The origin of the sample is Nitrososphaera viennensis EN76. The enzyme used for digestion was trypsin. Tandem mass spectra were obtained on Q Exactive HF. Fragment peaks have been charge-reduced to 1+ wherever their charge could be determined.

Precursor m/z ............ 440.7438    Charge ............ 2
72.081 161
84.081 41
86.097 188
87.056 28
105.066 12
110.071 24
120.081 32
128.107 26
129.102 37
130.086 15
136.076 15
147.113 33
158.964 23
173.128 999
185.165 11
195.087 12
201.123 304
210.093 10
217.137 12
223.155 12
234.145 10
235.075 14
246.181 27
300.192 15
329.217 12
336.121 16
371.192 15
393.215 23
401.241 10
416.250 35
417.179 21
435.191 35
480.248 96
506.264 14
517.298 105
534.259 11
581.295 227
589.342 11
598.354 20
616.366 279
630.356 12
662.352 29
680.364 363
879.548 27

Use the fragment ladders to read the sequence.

Taking the precursor at m/z 440.7438 with its charge of 2+, we get a neutral mass of 879.473 Da.

Beginning at water plus a proton (19.018), read the y ions from the C-terminus:
y1 147.113: +128.095 = K
y2 246.181: +99.068 = V
y3 393.215: +147.034 = M(+15.99)
y4 480.248: +87.033 = S
y5 581.295: +101.047 = T
y6 680.364: +99.069 = V
Remaining mass between the last y ion and MH+: 200.12 = a gap that may be L/I + S, or T + V (this step gives no order)

b series, read from the N-terminus, starting from a proton (1.007):
b2 201.123: +200.116 = a gap that may be L/I + S, or T + V (this step gives no order)
b3 300.192: +99.069 = V
b4 401.241: +101.049 = T

Partial sequence: [200.116]VTSM(+15.99)VK.

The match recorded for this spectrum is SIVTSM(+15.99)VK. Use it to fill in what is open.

SI accounts for the 200.116 gap (calc. 200.116).
The peptide's calculated mass is 879.474 Da.

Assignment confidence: 99%
Peak annotations: 72.081 = imm(V) | 84.081 = imm(K-NH3) | 86.097 = imm(L/I) | 129.102 = y1-H2O | 130.086 = y1-NH3 | 147.113 = y1 | 173.128 = a2 | 201.123 = b2 | 235.075 = int(SM(+15.99)) | 246.181 = y2 | 300.192 = b3 | 329.217 = y3-CH4SO | 336.121 = int(TSM(+15.99)) | 393.215 = y3 | 401.241 = b4 | 416.250 = y4-CH4SO | 435.191 = int(VTSM(+15.99)) | 480.248 = y4 | 517.298 = y5-CH4SO | 581.295 = y5 | 616.366 = y6-CH4SO | 662.352 = y6-H2O | 680.364 = y6